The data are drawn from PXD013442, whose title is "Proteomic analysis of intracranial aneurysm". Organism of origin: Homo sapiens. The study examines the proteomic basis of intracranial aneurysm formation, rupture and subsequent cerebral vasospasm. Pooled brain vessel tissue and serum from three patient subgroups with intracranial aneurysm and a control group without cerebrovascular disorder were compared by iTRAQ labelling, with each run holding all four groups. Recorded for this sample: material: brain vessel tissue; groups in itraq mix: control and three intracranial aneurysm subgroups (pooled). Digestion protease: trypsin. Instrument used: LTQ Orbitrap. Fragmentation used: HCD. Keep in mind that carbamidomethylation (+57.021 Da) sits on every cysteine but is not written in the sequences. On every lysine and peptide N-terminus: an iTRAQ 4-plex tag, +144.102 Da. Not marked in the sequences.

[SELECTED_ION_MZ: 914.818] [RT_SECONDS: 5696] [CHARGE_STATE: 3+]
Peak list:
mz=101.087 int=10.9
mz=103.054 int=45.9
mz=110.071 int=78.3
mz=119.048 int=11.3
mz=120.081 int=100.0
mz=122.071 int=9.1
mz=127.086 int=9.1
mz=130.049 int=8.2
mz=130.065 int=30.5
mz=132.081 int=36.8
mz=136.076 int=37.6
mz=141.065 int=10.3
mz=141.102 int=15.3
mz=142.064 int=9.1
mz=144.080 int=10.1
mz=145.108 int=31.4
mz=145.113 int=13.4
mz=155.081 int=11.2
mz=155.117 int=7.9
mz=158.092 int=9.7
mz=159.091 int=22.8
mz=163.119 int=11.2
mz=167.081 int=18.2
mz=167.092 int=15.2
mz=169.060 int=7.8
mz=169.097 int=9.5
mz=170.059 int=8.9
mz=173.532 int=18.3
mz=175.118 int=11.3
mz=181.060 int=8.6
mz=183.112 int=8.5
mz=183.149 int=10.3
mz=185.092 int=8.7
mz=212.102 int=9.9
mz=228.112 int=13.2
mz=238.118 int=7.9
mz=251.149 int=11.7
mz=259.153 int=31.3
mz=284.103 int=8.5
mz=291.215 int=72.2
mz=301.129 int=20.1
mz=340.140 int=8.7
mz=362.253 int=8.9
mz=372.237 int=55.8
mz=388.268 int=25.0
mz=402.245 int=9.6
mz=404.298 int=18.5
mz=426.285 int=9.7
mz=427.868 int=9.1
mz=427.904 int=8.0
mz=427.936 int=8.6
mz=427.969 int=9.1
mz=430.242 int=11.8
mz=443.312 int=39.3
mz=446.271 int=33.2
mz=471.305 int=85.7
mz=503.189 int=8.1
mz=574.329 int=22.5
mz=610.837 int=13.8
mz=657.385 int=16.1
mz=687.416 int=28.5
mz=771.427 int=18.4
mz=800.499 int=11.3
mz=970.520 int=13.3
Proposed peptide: NLVWNAGALHYSDEVEIIQGLTR
Chance of being right: 99%
Formula: C120[13C]3H192N33[15N]O37 | Calculated monoisotopic mass: 2741.4259 Da | Backbone bonds with an ion: 12 of 22 | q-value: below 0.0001 | Organism: Homo sapiens | Measured neutral mass: 2741.432 Da | Order not fixed by the main ion series: A6-A8, L9-H10, Y11-E16, G20-T22
Peak labels: 110.071 [imm. H], 136.076 [imm. Y], 145.108 [intact tag], 158.092 [y1-NH3], 159.091 [imm. W], 175.118 [y1], 251.149 [int(LH)], 259.153 [b1], 301.129 [int(WN)], 372.237 [b2], 443.312 [a3], 446.271 [y4], 471.305 [b3], 503.189 [int(HYSD)], 574.329 [y5], 610.837 [b10²⁺], 657.385 [b4], 687.416 [y6], 771.427 [b5], 800.499 [y7], 970.520 [b8]